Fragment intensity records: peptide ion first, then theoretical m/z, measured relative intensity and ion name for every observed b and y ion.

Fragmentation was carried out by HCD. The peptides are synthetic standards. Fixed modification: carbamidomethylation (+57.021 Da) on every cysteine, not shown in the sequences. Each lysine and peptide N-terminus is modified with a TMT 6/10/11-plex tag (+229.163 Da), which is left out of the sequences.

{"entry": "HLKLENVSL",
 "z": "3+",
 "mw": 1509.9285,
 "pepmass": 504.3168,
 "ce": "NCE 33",
 "msms": [[132.102, 10, "y(1)"], [219.134, 20, "y(2)"], [367.229, 4, "b(1)"], [419.289, 16, "b(3) 2+"], [475.831, 8, "b(4) 2+"], [540.352, 24, "b(5) 2+"], [597.374, 100, "b(6) 2+"], [646.908, 28, "b(7) 2+"], [690.424, 11, "b(8) 2+"]]}

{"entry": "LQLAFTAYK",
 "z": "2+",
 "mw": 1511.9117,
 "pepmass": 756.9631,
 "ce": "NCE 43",
 "msms": [[343.254, 88, "b(1)"], [376.276, 47, "y(1)"], [471.313, 100, "b(2)"], [539.339, 29, "y(2)"], [584.397, 40, "b(3)"], [610.376, 20, "y(3)"], [655.434, 37, "b(4)"], [711.424, 15, "y(4)"], [802.502, 15, "b(5)"], [858.492, 11, "y(5)"], [903.550, 9, "b(6)"], [929.529, 10, "y(6)"], [974.587, 4, "b(7)"], [1042.613, 5, "y(7)"], [1137.651, 2, "b(8)"], [1170.672, 3, "y(8)"]]}

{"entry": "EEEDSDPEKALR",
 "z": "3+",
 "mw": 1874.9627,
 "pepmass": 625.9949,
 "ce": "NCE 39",
 "msms": [[175.119, 11, "y(1)"], [358.753, 7, "y(4) 2+"], [359.213, 4, "b(1)"], [471.800, 100, "y(6) 2+"], [488.255, 3, "b(2)"], [572.830, 3, "y(8) 2+"], [617.298, 2, "b(3)"], [732.325, 5, "b(4)"], [759.386, 2, "y(11) 2+"], [794.891, 1, "b(10) 2+"], [934.384, 14, "b(6)"]]}

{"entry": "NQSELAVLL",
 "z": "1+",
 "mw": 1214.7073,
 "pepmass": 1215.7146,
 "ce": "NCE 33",
 "msms": [[245.186, 1, "y(2)"], [344.213, 12, "b(1)"], [472.272, 13, "b(2)"], [559.304, 12, "b(3)"], [688.346, 52, "b(4)"], [801.430, 56, "b(5)"], [872.468, 100, "b(6)"], [971.536, 71, "b(7)"], [1084.620, 28, "b(8)"]]}

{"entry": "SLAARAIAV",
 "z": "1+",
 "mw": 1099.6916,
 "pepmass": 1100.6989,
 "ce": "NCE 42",
 "msms": [[317.202, 87, "b(1)"], [430.286, 89, "b(2)"], [501.323, 100, "b(3)"], [529.346, 4, "y(5)"], [572.361, 42, "b(4)"], [600.383, 4, "y(6)"], [671.420, 5, "y(7)"], [728.462, 19, "b(5)"], [784.504, 5, "y(8)"], [799.499, 8, "b(6)"], [983.620, 9, "b(8)"]]}

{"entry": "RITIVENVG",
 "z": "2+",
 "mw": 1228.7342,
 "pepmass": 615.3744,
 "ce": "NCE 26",
 "msms": [[175.108, 5, "y(2)"], [289.151, 2, "y(3)"], [357.247, 3, "b(4) 2+"], [386.271, 1, "b(1)"], [406.781, 7, "b(5) 2+"], [471.303, 24, "b(6) 2+"], [528.324, 97, "b(7) 2+"], [577.858, 100, "b(8) 2+"], [600.403, 2, "b(3)"], [713.487, 4, "b(4)"], [812.556, 11, "b(5)"], [941.598, 17, "b(6)"], [1055.641, 29, "b(7)"]]}

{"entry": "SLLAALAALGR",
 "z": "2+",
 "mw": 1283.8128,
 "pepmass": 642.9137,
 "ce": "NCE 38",
 "msms": [[175.119, 75, "y(1)"], [232.140, 17, "y(2)"], [317.202, 89, "b(1)"], [345.224, 10, "y(3)"], [416.262, 14, "y(4)"], [430.286, 77, "b(2)"], [487.299, 20, "y(5)"], [543.370, 58, "b(3)"], [600.383, 19, "y(6)"], [614.407, 54, "b(4)"], [671.420, 33, "y(7)"], [685.445, 100, "b(5)"], [742.457, 57, "y(8)"], [798.529, 40, "b(6)"], [855.541, 40, "y(9)"], [869.566, 36, "b(7)"], [940.603, 35, "b(8)"], [968.625, 30, "y(10)"], [1053.687, 4, "b(9)"], [1110.708, 8, "b(10)"]]}

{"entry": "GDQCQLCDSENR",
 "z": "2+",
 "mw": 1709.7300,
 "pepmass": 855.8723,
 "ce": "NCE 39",
 "msms": [[175.119, 26, "y(1)"], [287.192, 10, "b(1)"], [289.162, 50, "y(2)"], [402.219, 69, "b(2)"], [418.204, 4, "y(3)"], [505.237, 100, "y(4)"], [530.277, 19, "b(3)"], [620.263, 7, "y(5)"], [690.308, 16, "b(4)"], [780.294, 10, "y(6)"], [818.366, 31, "b(5)"], [893.378, 8, "y(7)"], [931.451, 19, "b(6)"], [1021.437, 4, "y(8)"], [1091.481, 6, "b(7)"], [1181.467, 5, "y(9)"], [1206.508, 23, "b(8)"], [1293.540, 4, "b(9)"], [1309.526, 11, "y(10)"], [1422.583, 3, "b(10)"], [1424.553, 1, "y(11)"]]}

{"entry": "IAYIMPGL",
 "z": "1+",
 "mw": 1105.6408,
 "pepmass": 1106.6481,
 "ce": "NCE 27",
 "msms": [[286.176, 6, "y(3)"], [343.254, 9, "b(1)"], [414.291, 12, "b(2)"], [417.217, 3, "y(4)"], [577.355, 32, "b(3)"], [690.439, 62, "b(4)"], [821.479, 100, "b(5)"], [918.532, 2, "b(6)"], [975.553, 4, "b(7)"]]}

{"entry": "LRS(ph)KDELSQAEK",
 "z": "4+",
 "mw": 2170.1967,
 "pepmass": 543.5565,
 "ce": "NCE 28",
 "msms": [[250.181, 5, "b(2) 2+"], [253.163, 4, "y(2) 2+"], [288.681, 6, "y(3) 2+"], [333.681, 12, "b(3) 2+"], [352.711, 4, "y(4) 2+"], [376.276, 93, "y(1)"], [380.218, 100, "b(5) 3+"], [423.232, 90, "b(6) 3+"], [460.927, 81, "b(7) 3+"], [489.937, 25, "b(8) 3+"], [505.318, 76, "y(2)"], [532.623, 73, "b(9) 3+"], [556.302, 58, "b(10) 3+"], [576.355, 81, "y(3)"], [599.317, 25, "b(11) 3+"], [634.344, 13, "b(6) 2+"], [690.886, 8, "b(7) 2+"], [704.414, 13, "y(4)"], [791.446, 24, "y(5)"], [798.432, 11, "b(9) 2+"], [904.530, 12, "y(6)"], [1033.573, 16, "y(7)"]]}

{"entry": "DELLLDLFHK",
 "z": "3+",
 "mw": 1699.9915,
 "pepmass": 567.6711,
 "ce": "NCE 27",
 "msms": [[257.171, 96, "y(2) 2+"], [330.705, 45, "y(3) 2+"], [376.276, 55, "y(1)"], [387.247, 53, "y(4) 2+"], [444.761, 12, "y(5) 2+"], [474.240, 4, "b(2)"], [501.303, 9, "y(6) 2+"], [513.335, 100, "y(2)"], [557.845, 3, "y(7) 2+"], [587.324, 17, "b(3)"], [660.403, 36, "y(3)"], [663.369, 23, "b(9) 2+"], [678.908, 5, "y(9) 2+"], [700.408, 32, "b(4)"], [813.492, 10, "b(5)"], [888.514, 8, "y(5)"], [928.519, 73, "b(6)"], [1041.603, 33, "b(7)"], [1188.671, 19, "b(8)"]]}

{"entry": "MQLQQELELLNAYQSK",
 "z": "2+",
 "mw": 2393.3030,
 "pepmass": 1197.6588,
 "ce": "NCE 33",
 "msms": [[361.211, 52, "b(1)"], [376.276, 46, "y(1)"], [463.308, 64, "y(2)"], [489.269, 100, "b(2)"], [591.366, 55, "y(3)"], [602.353, 57, "b(3)"], [730.412, 58, "b(4)"], [754.430, 50, "y(4)"], [825.467, 35, "y(5)"], [858.471, 33, "b(5)"], [939.510, 63, "y(6)"], [987.513, 66, "b(6)"], [1052.594, 40, "y(7)"], [1100.597, 36, "b(7)"], [1165.678, 39, "y(8)"], [1229.640, 60, "b(8)"], [1294.720, 24, "y(9)"], [1342.724, 39, "b(9)"], [1407.804, 19, "y(10)"], [1455.808, 14, "b(10)"], [1536.847, 12, "y(11)"], [1569.851, 4, "b(11)"], [1640.888, 5, "b(12)"], [1664.906, 4, "y(12)"]]}

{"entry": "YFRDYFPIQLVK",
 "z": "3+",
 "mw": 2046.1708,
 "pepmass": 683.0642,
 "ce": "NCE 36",
 "msms": [[238.176, 3, "y(2) 2+"], [348.705, 6, "b(3) 2+"], [358.747, 2, "y(4) 2+"], [376.276, 100, "y(1)"], [393.234, 8, "b(1)"], [406.219, 69, "b(4) 2+"], [463.815, 9, "y(6) 2+"], [475.344, 95, "y(2)"], [487.750, 20, "b(5) 2+"], [537.350, 2, "y(7) 2+"], [540.302, 4, "b(2)"], [561.284, 48, "b(6) 2+"], [588.428, 82, "y(3)"], [609.811, 89, "b(7) 2+"], [666.353, 46, "b(8) 2+"], [696.403, 2, "b(3)"], [716.487, 70, "y(4)"], [730.382, 92, "b(9) 2+"], [754.445, 2, "y(10) 2+"], [786.924, 33, "b(10) 2+"], [811.430, 9, "b(4)"], [827.980, 8, "y(11) 2+"], [829.571, 19, "y(5)"], [836.458, 13, "b(11) 2+"], [926.624, 39, "y(6)"], [974.493, 8, "b(5)"], [1073.692, 5, "y(7)"], [1121.562, 27, "b(6)"], [1218.615, 1, "b(7)"], [1236.755, 6, "y(8)"], [1331.699, 12, "b(8)"], [1351.782, 2, "y(9)"], [1459.757, 7, "b(9)"], [1572.841, 3, "b(10)"], [1671.910, 2, "b(11)"]]}

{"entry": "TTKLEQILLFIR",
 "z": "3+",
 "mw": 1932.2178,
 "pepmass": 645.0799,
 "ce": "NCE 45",
 "msms": [[175.119, 60, "y(1)"], [288.203, 8, "y(2)"], [331.218, 12, "b(1)"], [395.265, 15, "b(3) 2+"], [432.266, 6, "b(2)"], [435.271, 9, "y(3)"], [451.807, 12, "b(4) 2+"], [516.329, 47, "b(5) 2+"], [548.355, 10, "y(4)"], [580.358, 100, "b(6) 2+"], [636.900, 39, "b(7) 2+"], [661.440, 11, "y(5)"], [693.442, 15, "b(8) 2+"], [749.984, 2, "b(9) 2+"], [751.487, 2, "y(10) 2+"], [774.524, 8, "y(6)"], [789.523, 2, "b(3)"], [802.011, 2, "y(11) 2+"], [880.060, 1, "b(11) 2+"], [902.582, 15, "y(7)"], [1031.650, 13, "b(5)"], [1144.709, 9, "y(9)"], [1159.709, 4, "b(6)"], [1272.793, 1, "b(7)"]]}